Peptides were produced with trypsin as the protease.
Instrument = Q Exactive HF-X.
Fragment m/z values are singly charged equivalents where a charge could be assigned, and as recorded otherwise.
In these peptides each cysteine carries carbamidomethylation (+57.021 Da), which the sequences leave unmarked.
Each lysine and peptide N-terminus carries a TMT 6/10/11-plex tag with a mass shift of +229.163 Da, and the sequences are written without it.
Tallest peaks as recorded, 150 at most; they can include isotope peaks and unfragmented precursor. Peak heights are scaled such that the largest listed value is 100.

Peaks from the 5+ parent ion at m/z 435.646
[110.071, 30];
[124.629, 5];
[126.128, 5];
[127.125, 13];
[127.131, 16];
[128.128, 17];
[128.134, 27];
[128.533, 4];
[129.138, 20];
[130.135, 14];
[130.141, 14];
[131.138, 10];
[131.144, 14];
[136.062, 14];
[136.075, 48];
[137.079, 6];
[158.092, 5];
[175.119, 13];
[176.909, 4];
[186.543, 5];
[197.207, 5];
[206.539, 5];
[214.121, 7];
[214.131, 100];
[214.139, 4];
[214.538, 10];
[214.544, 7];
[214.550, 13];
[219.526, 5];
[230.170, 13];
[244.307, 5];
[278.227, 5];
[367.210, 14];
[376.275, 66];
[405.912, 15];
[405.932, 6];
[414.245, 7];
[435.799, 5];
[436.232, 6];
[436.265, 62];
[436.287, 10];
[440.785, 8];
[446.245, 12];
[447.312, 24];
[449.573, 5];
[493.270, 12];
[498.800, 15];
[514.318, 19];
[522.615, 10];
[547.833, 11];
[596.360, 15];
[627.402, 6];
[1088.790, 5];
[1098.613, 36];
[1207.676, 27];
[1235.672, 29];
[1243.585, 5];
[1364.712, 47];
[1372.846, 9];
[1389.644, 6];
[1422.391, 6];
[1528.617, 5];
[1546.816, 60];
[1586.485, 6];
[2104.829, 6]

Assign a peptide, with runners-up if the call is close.
VCHKDHEISYAK
Posterior probability: 99%

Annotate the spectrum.
Imm-H (110.07), reporter ion (126.13), reporter ion (127.13), reporter ion (127.13), reporter ion (128.13), reporter ion (128.13), reporter ion (129.14), reporter ion (130.14), reporter ion (130.14), reporter ion (131.14), reporter ion (131.14), Imm-Y (136.08), Imm-Y isotope (137.08), whole tag (230.17), y1 (376.28), y2 (447.31), b8^3 (493.27), b5 (1098.61), a6 (1207.68), b6 (1235.67), b7 (1364.71), b9-H2O (1546.82)